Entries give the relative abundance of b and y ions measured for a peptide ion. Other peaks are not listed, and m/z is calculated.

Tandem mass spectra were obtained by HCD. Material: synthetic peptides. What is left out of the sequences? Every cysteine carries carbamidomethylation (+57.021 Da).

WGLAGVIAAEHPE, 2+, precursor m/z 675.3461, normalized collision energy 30
```text
148.060 | 6 = y1
244.108 | 100 = b2
245.113 | 49 = y2
357.192 | 58 = b3
382.172 | 25 = y3
428.229 | 14 = b4
485.251 | 5 = b5
511.215 | 7 = y4
582.252 | 25 = y5
584.319 | 18 = b6
653.289 | 48 = y6
697.403 | 5 = b7
766.373 | 70 = y7
865.441 | 19 = y8
922.463 | 81 = y9
993.500 | 69 = y10
1105.579 | 6 = b11
1106.584 | 19 = y11
1163.605 | 27 = y12
```

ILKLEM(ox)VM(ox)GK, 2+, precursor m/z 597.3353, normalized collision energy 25
```text
147.113 | 4 = y1
204.134 | 9 = y2
227.175 | 20 = b2
351.170 | 7 = y3
355.270 | 7 = b3
450.238 | 4 = y4
468.354 | 12 = b4
484.251 | 100 = y8++
540.793 | 35 = y9++
726.316 | 22 = y6
744.432 | 2 = b6
839.400 | 43 = y7
843.501 | 3 = b7
967.495 | 29 = y8
990.536 | 4 = b8
1047.558 | 2 = b9
1080.579 | 3 = y9
```

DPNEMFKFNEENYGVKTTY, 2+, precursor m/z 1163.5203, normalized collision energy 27
```text
327.130 | 2 = b3
384.177 | 2 = y3
456.173 | 13 = b4
512.271 | 27 = y4
587.213 | 11 = b5
611.340 | 4 = y5
668.361 | 9 = y6
734.281 | 13 = b6
831.425 | 4 = y7
858.354 | 7 = b14++
862.376 | 4 = b7
907.888 | 4 = b15++
935.938 | 2 = y15++
945.468 | 7 = y8
971.936 | 2 = b16++
1000.459 | 7 = y16++
1009.445 | 7 = b8
1022.459 | 18 = b17++
1057.480 | 9 = y17++
1072.983 | 11 = b18++
1074.510 | 4 = y9
1106.007 | 100 = y18++
1123.488 | 2 = b9
1317.596 | 4 = y11
1381.573 | 2 = b11
1464.664 | 4 = y12
```

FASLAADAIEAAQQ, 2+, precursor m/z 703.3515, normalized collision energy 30
```text
147.076 | 100 = y1
219.113 | 15 = b2
275.135 | 21 = y2
306.145 | 11 = b3
346.172 | 11 = y3
417.209 | 5 = y4
419.229 | 3 = b4
490.266 | 7 = b5
546.252 | 4 = y5
561.303 | 8 = b6
659.336 | 5 = y6
676.330 | 7 = b7
747.367 | 16 = b8
860.451 | 12 = b9
989.494 | 12 = b10
1060.531 | 6 = b11
```

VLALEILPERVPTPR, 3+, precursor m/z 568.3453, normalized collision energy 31
```text
213.160 | 18 = b2
284.197 | 8 = b3
363.224 | 2 = y6++
470.272 | 1 = y4
476.272 | 7 = y8++
532.814 | 7 = y9++
589.356 | 18 = y10++
653.878 | 31 = y11++
710.420 | 30 = y12++
745.938 | 100 = y13++
802.480 | 13 = y14++
```

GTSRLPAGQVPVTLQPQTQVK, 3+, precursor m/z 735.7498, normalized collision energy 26
```text
147.113 | 4 = y1
159.076 | 1 = b2
246.181 | 3 = y2
350.703 | 7 = y6++
370.706 | 1 = b8++
374.240 | 2 = y3
402.210 | 1 = b4
434.735 | 34 = b9++
471.274 | 1 = y8++
475.287 | 3 = y4
484.270 | 30 = b10++
515.294 | 5 = b5
521.798 | 2 = y9++
532.796 | 11 = b11++
582.330 | 5 = b12++
603.346 | 2 = y5
619.859 | 66 = y11++
632.854 | 7 = b13++
669.393 | 4 = y12++
683.383 | 8 = b7
689.396 | 5 = b14++
700.399 | 100 = y6
740.405 | 5 = b8
753.425 | 4 = b15++
828.457 | 18 = y7
868.464 | 54 = b9
941.541 | 20 = y8
967.532 | 95 = b10
1042.589 | 29 = y9
1141.658 | 7 = y10
1163.653 | 8 = b12
1238.710 | 70 = y11
1264.701 | 3 = b13
1377.785 | 2 = b14
1505.844 | 3 = b15
```

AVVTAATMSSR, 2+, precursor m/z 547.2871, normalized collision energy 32
```text
171.113 | 58 = b2
175.119 | 6 = y1
262.151 | 4 = y2
270.181 | 15 = b3
349.183 | 8 = y3
371.229 | 7 = b4
412.700 | 2 = y8++
442.266 | 2 = b5
462.234 | 1 = y9++
480.223 | 13 = y4
513.303 | 1 = b6
581.271 | 33 = y5
652.308 | 62 = y6
723.345 | 65 = y7
824.393 | 100 = y8
923.461 | 51 = y9
```

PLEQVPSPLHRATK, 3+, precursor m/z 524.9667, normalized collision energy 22
```text
211.144 | 22 = b2
411.751 | 11 = y7++
503.793 | 44 = y9++
553.327 | 11 = y10++
567.314 | 11 = b5
617.357 | 22 = y11++
681.878 | 100 = y12++
738.420 | 33 = y13++
```

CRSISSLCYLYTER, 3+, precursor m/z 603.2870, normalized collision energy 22
```text
175.119 | 4 = y1
284.640 | 2 = y4++
304.162 | 5 = y2
341.182 | 5 = y5++
346.163 | 3 = b6++
402.705 | 11 = b7++
405.209 | 26 = y3
422.714 | 11 = y6++
482.721 | 20 = b8++
502.729 | 25 = y7++
517.255 | 5 = b4
559.271 | 4 = y8++
564.252 | 24 = b9++
568.273 | 100 = y4
602.787 | 2 = y9++
620.794 | 15 = b10++
681.357 | 58 = y5
691.319 | 26 = b6
702.326 | 2 = b11++
702.845 | 2 = y11++
804.403 | 46 = b7
844.420 | 61 = y6
964.434 | 23 = b8
1004.451 | 33 = y7
1127.497 | 14 = b9
1240.581 | 3 = b10
```

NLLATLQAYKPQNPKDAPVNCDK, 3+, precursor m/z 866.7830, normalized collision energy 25
```text
228.134 | 67 = b2
341.218 | 33 = b3
741.854 | 67 = y13++
887.433 | 33 = y15++
922.952 | 67 = y16++
986.981 | 67 = y17++
1043.523 | 33 = y18++
1094.047 | 67 = y19++
1129.565 | 100 = y20++
```